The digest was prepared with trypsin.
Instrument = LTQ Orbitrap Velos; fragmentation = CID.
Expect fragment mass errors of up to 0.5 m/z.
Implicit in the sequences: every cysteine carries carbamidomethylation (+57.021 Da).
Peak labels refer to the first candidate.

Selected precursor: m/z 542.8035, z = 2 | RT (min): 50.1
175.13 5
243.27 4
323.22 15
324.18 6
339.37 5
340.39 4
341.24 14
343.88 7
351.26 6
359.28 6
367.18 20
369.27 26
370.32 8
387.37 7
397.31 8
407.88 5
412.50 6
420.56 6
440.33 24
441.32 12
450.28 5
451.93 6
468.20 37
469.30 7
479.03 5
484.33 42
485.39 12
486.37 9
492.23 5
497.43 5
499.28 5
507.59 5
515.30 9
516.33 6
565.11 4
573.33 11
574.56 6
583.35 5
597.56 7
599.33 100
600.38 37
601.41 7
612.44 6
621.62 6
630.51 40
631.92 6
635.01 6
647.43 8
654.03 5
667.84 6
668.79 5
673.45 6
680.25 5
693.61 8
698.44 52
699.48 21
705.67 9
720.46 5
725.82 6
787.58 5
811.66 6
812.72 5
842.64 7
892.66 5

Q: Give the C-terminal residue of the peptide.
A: Arginine (R)

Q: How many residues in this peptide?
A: A total of 10 residues.

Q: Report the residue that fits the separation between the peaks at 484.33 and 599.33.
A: The spacing comes out at 115.00. That corresponds to aspartate (D), residue mass 115.03.

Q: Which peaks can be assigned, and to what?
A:
| m/z | ion |
|---|---|
| 175.13 | y1 |
| 484.33 | y4 |
| 599.33 | y5 |
| 698.44 | y6 |
| 468.20 | b5-H2O |
| 583.35 | b6-H2O |
| 892.66 | b9-H2O |
| 359.28 | a4 |
| 573.33 | a6 |
| 369.27 | b4-H2O or y3-H2O |
| 469.30 | b5-H2O isotope |
| 485.39 | y4 isotope |
| 600.38 | y5 isotope |
| 699.48 | y6 isotope |

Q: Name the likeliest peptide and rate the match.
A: EGSIVDPLVR (confidence 99%)